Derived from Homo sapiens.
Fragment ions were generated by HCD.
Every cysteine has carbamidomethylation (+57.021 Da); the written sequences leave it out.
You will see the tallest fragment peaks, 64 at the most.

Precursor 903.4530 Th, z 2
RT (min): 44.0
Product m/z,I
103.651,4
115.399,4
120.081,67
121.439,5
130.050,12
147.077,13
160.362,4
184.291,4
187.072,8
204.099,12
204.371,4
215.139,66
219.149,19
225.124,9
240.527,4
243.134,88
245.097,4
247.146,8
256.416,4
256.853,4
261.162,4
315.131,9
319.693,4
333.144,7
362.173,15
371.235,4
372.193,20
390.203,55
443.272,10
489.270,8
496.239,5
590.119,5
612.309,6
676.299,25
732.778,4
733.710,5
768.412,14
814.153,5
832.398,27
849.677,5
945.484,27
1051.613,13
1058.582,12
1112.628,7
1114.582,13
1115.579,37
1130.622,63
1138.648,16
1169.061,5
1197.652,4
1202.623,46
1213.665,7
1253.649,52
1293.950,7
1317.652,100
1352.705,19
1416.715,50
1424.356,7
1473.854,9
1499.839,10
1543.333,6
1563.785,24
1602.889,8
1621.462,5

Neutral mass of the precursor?
Neutral mass = 2 × (m/z − 1.00728) = 1804.891 Da.

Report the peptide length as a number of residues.
The peptide is 16 residues long.

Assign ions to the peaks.
147.077 (y1 +Q), 204.099 (y2 +G), 333.144 (y3 +E), 676.299 (y6 +PM(+15.99)V), 832.398 (y7 +R), 945.484 (y8 +L), 1202.623 (y11 +SGL), 1317.652 (y12 +D), 1416.715 (y13 +V), 1563.785 (y14 +F), 243.134 (b2 +EL), 390.203 (b3 +F), 489.270 (b4 +V), 1130.622 (b10), 130.050 (y1-NH3), 187.072 (y2-NH3), 315.131 (y3-H2O), 1253.649 (y12-CH4SO), 225.124 (b2-H2O), 372.193 (b3-H2O), 215.139 (a2), 219.149 (internal-FV-CO), 245.097 (internal-PM(+15.99)), 247.146 (internal-FV), 261.162 (internal-LF), 362.173 (internal-FVD), 120.081 (immonium F)

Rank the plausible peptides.
ELFVDSGLLRPM(+15.99)VEGQ
Confidence: 0.99

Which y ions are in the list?
y1, y2, y3, y6, y7, y8, y11, y12, y13 and y14.

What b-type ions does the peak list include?
b2, b3, b4 and b10.